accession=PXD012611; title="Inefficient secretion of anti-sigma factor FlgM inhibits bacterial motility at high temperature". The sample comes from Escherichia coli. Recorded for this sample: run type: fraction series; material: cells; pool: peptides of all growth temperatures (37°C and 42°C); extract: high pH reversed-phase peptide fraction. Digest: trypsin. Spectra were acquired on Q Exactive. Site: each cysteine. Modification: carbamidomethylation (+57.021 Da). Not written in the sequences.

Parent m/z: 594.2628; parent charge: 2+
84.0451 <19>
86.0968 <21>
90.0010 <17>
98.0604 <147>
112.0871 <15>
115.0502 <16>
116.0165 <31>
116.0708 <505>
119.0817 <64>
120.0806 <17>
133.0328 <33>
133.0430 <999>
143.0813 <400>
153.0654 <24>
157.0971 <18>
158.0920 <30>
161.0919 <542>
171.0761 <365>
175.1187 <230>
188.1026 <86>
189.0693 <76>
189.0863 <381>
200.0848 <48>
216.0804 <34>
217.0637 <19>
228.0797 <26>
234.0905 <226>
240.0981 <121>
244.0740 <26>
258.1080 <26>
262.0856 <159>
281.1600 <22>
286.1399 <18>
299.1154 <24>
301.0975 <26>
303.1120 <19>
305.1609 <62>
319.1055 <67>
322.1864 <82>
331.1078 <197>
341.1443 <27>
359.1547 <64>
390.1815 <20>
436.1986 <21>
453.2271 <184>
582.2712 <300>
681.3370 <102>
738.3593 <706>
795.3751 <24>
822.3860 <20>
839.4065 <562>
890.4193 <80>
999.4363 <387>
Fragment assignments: 84.0451 immonium E-H2O; 112.0871 immonium R-NH3; 120.0806 immonium F; 133.0430 immonium C(cam); 157.0971 internal-GV; 158.0920 y1-NH3; 161.0919 a2; 171.0761 b2-H2O; 175.1187 y1; 189.0863 b2; 234.0905 internal-TC-CO; 244.0740 internal-TC-H2O; 262.0856 internal-TC; 286.1399 internal-GVE; 301.0975 internal-CTG-H2O; 305.1609 y2-NH3; 319.1055 internal-CTG; 322.1864 y2; 331.1078 b3-H2O; 436.1986 y3-NH3; 453.2271 y3; 582.2712 y4; 681.3370 y5; 738.3593 y6; 822.3860 y7-NH3; 839.4065 y7; 999.4363 y8
Proposed peptides: {"STCTGVEMFR": 0.99}
PTMs: only the fixed ones | Molecular formula: C48H78N14O17S2 | Theoretical neutral mass: 1186.5111 Da | Error: -0.0 ppm | Explained intensity: 74% | Measured neutral mass: 1186.511 Da